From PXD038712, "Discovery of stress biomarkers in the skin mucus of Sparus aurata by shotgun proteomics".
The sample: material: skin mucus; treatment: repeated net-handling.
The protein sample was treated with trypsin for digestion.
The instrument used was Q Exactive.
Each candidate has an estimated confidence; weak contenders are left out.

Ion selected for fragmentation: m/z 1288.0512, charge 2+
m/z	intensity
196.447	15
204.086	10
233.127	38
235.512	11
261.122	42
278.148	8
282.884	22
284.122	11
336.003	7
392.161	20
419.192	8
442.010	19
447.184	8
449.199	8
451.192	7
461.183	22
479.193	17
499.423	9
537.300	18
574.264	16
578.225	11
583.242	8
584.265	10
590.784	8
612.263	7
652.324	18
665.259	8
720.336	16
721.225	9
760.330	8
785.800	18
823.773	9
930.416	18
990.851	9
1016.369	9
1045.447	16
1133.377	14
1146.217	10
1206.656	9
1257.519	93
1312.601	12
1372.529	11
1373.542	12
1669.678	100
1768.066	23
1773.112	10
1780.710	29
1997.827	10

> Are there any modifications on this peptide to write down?
No modification to report.

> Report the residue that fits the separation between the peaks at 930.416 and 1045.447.
Subtraction gives 115.031, which matches the residue mass of aspartate (D) (115.027).

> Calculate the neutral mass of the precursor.
Neutral mass: 2574.088 Da; formula: (m/z − 1.00728) × 2.

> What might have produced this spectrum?
GEPYMSIQPAEDPDDYDDGFSVK (confidence 90%)

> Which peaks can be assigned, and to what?
233.13: int PY-CO | 261.12: int PY | 284.12: b3 | 392.16: int PYM | 419.19: a4 | 447.18: b4 | 479.19: int PYMS | 537.30: y5 | 578.23: b5 | 652.32: y6 | 665.26: b6 | 720.34: int PYMSIQ | 721.23: int PDDYDD | 760.33: b7-H2O | 930.42: y8 | 1045.45: y9 | 1257.52: y11 | 1372.53: y12 | 1373.54: y12 M+1 | 1669.68: y15 | 1780.71: y16-NH3 | 1997.83: y18

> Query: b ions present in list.
b3, b4, b5 and b6.

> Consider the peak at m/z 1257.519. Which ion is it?
The ion y11 gives the peak at m/z 1257.519; it corresponds to the last 11 residues (PDDYDDGFSVK), charge 1+.

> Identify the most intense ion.
m/z 1669.678 represents y15, namely the last 15 residues (PAEDPDDYDDGFSVK), charge 1+.